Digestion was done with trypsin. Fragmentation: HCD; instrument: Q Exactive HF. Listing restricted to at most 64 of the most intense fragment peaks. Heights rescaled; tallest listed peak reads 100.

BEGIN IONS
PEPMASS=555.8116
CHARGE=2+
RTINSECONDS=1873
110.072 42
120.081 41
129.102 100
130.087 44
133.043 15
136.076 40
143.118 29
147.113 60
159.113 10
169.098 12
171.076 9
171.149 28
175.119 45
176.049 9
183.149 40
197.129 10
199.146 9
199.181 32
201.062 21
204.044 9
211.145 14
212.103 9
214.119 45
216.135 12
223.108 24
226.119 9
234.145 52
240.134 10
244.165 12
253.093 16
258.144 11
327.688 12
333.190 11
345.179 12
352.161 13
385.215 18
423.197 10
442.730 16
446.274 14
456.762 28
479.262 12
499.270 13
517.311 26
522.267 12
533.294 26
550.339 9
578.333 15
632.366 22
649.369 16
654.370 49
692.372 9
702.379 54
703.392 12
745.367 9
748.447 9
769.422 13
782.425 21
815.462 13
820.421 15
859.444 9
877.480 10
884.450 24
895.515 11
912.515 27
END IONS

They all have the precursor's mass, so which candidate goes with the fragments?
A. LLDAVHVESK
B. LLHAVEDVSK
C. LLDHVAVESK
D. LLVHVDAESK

The answer is C. b and y ion matches: 10 for A, 6 for B, 14 for C and 7 for D.

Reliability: 99%
Assigned peaks:
147.113,y1
234.145,y2
533.294,y5
632.366,y6
769.422,y7
385.215,y7++
884.450,y8
442.730,y8++
499.270,y9++
479.262,b4
578.333,b5
649.369,b6
748.447,b7
877.480,b8
129.102,y1-H2O
130.087,y1-NH3
216.135,y2-H2O
345.179,y3-H2O
258.144,y5-H2O++
199.181,a2
550.339,a5
352.161,int. DHV
423.197,int. DHVA
110.072,imm. H